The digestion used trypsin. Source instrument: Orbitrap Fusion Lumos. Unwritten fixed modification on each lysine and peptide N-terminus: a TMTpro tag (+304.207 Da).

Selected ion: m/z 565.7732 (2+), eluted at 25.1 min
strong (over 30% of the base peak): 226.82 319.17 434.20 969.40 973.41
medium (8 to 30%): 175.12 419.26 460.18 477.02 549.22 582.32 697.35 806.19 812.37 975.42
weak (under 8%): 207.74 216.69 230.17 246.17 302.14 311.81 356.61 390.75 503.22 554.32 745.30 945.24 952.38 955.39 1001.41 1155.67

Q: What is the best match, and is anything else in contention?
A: NYN[+0.9840]DSGR (secure)

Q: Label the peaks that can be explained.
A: 175.12 y1, 302.14 y3-NH3, 319.17 y3, 419.26 b1, 434.20 y4, 549.22 y5, 554.32 a2, 582.32 b2, 697.35 b3, 812.37 b4

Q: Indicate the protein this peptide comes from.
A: S1 motif domain-containing protein (Bd0954, Q6MPA5), residues 189 to 195.